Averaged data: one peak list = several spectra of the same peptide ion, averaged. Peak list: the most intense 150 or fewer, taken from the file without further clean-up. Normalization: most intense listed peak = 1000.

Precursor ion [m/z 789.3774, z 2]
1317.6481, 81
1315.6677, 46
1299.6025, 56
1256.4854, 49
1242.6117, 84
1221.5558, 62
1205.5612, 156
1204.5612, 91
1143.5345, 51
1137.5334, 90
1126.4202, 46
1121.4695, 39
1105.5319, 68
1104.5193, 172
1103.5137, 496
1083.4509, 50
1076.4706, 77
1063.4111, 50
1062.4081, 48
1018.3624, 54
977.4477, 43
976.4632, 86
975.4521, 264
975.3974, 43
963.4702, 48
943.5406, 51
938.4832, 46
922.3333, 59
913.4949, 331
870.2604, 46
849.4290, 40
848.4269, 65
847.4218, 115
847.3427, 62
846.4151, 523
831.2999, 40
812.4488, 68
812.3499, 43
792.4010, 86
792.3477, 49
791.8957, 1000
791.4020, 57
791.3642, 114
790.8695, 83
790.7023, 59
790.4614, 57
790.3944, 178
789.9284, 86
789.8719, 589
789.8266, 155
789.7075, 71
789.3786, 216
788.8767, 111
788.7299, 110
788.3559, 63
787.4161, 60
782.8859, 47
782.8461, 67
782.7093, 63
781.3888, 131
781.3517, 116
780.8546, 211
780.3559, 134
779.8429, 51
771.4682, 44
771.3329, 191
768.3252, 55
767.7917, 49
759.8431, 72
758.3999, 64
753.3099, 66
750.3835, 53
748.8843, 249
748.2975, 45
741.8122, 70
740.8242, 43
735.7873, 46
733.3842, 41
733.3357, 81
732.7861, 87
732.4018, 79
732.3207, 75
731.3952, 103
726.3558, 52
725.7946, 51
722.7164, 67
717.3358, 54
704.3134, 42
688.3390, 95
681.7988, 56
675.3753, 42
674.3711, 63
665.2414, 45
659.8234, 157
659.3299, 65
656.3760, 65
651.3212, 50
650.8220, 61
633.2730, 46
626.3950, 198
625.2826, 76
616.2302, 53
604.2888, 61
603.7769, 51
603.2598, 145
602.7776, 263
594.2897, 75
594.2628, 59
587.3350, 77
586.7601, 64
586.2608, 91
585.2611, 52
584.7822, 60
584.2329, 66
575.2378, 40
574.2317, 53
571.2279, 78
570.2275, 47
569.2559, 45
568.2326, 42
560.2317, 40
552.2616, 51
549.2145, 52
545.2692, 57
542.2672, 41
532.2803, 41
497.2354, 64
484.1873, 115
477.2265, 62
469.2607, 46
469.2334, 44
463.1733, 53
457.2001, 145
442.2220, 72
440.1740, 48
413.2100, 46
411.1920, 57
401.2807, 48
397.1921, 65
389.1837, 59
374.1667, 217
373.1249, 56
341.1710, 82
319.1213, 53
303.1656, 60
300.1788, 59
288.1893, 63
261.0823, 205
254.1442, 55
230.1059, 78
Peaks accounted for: 288.19 = y2 +IR, 401.28 = y3 +L, 587.34 = y5 +AD, 674.37 = y6 +S, 731.40 = y7 +G, 846.42 = y8 +D, 975.45 = y9 +E, 1103.51 = y10 +Q, 552.26 = y10++, 1204.56 = y11 +T, 602.78 = y11++, 1317.65 = y12 +L, 659.33 = y12++, 261.08 = b2 +EM, 374.17 = b3 +L, 603.26 = b5 +TQ, 732.32 = b6 +E, 847.34 = b7 +D, 1062.41 = b10 +GSA, 656.38 = y6-H2O, 594.29 = y11-NH3++, 1299.60 = y12-H2O, 650.82 = y12-NH3++, 457.20 = b4-H2O, 585.26 = b5-H2O, 586.26 = b5-NH3, 704.31 = a6, 780.36 = precursor-H2O++, 780.85 = precursor-NH3++, 373.12 = int(QED), 651.32 = y12-NH3++ M+1, 675.38 = y6 M+1, 732.40 = y7 M+1, 781.35 = precursor-NH3++ M+1, 847.42 = y8 M+1, 848.43 = y8 M+2, 849.43 = y8 M+3, 976.46 = y9 M+1, 1063.41 = b10 M+1, 1104.52 = y10 M+1, 1105.53 = y10 M+2
Sequence: EMLTQEDGSADLIR, high, 99%
Calculated monoisotopic mass: 1576.7403 Da
Share of listed intensity explained: 34%
Stretches of unproven order: E1-M2, I13-R14

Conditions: This sample is of Zea mays origin. The technique used to fragment the peptides was CID.